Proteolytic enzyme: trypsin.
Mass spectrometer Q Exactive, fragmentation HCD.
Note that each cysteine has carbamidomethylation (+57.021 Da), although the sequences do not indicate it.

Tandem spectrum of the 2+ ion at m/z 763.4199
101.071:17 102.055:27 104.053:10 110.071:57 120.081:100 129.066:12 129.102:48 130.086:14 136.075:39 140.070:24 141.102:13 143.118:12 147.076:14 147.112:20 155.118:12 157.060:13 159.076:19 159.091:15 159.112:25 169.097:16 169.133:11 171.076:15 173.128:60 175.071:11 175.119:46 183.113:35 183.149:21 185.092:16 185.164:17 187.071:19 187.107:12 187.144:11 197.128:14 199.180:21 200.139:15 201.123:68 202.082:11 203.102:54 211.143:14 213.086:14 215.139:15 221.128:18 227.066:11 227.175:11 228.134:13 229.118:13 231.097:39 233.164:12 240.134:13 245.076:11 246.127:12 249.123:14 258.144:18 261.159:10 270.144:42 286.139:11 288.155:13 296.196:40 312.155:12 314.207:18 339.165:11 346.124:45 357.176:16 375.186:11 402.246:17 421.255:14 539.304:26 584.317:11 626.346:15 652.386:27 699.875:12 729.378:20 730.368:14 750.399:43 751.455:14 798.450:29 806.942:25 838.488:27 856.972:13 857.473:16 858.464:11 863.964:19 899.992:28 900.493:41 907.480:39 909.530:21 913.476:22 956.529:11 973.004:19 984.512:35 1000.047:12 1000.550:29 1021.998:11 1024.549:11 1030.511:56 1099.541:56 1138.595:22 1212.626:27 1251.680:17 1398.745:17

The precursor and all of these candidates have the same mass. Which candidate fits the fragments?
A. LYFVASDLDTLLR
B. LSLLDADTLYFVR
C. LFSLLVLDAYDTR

B - LSLLDADTLYFVR. Compare the matched b and y ions: 1 for A, 10 for B and 2 for C.

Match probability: 99%
Marked peaks: 120.081 is immonium F | 136.075 is immonium Y | 173.128 is a2 | 175.119 is y1 | 183.113 is b2-H2O | 201.123 is b2 | 296.196 is b3-H2O | 314.207 is b3 | 421.255 is y3 | 584.317 is y4 | 798.450 is y6 | 913.476 is y7 | 984.512 is y8 | 1099.541 is y9 | 1212.626 is y10
Probable co-eluting peptide: TEDMSNLTFLNDASVLHNLR, 3+, precursor 764.04. Ions: 231.097 is b2 | 346.124 is b3 | 402.246 is y3 | 539.304 is y4 | 652.386 is y5 | 751.455 is y6 | 838.488 is y7 | 909.530 is y8 | 1024.549 is y9 | 1138.595 is y10 | 1251.680 is y11 | 1398.745 is y12